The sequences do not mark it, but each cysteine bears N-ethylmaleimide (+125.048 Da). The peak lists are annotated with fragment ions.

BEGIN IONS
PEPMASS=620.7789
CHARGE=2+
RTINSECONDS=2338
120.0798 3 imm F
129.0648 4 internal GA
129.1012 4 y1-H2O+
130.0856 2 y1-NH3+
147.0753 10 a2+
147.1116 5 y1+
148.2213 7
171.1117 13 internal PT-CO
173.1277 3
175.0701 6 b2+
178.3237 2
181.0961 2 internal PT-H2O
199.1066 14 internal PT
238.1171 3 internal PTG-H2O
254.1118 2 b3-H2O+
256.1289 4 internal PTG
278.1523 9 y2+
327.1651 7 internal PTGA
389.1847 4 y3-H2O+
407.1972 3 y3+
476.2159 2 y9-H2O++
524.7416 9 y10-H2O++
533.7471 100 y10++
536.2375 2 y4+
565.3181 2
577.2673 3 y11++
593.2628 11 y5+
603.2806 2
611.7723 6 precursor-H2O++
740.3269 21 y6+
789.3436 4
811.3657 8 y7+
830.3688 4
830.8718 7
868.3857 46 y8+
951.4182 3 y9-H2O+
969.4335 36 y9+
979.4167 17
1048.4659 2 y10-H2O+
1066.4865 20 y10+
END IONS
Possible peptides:
- SSPTGAFGEEMK (confidence 99%)
Formula: C52H81N13O20S
Bond coverage: 11 of 11
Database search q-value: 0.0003
Precursor neutral mass: 1239.543 Da

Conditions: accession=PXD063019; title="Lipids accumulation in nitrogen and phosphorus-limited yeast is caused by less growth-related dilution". Species in the dataset: Yarrowia lipolytica and Rhodotorula toruloides. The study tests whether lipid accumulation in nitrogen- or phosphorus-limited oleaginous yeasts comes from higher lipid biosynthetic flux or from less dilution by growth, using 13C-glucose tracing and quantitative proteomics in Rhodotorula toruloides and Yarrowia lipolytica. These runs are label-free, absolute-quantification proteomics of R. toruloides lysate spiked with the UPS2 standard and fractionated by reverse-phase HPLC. The sample: strain: IFO0880; material: cells; method: label-free data-dependent acquisition, Orbitrap Fusion Lumos. Proteins were subjected to digestion with trypsin. Fragmentation was done with HCD.